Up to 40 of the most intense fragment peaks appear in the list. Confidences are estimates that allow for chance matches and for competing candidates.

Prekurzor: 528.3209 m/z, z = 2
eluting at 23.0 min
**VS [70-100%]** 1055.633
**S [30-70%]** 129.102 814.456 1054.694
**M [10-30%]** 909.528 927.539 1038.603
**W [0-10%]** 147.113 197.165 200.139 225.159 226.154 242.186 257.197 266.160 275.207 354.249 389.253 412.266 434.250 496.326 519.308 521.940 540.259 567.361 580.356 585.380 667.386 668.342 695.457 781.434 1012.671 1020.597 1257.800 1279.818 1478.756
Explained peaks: 1055.633: parent | 129.102: y1-H2O | 814.456: y7 | 927.539: y8 | 909.528: b8 | 667.386: y6 | 580.356: y5 | 781.434: b7 | 275.207: y2 | 147.113: y1 | 242.186: b2 | 257.197: y2-H2O | 434.250: int PAHK | 412.266: y3 | 389.253: b3 | 225.159: b2-NH3
Putative peptide: KLFSPAHKK
Chance of being right: 0.99
Modified residues: none
Molecular formula: C50H82N14O11
Mass error: -1.4 ppm
Explained intensity: 76%
Backbone bonds with an ion: 7 of 8
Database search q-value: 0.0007
From protein: Endonuclease 8-like 3 (NEIL3, Q8TAT5)
Protein's organism: Homo sapiens
Measured neutral mass: 1054.627 Da
Stretches of unproven order: P5-A6

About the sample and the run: Taxon: Homo sapiens. Recorded for this sample: strain: Jurkat; material: cells; health: T-cell acute lymphoblastic leukemia; treatment: lysis with sodium deoxycholate; dose: 0.25% (w/v); extract: HLA class I immunoprecipitation (W6/32); fraction: pooled odd fractions. These are peptides measured without any protease digest. Instrument of acquisition: Orbitrap Fusion Lumos.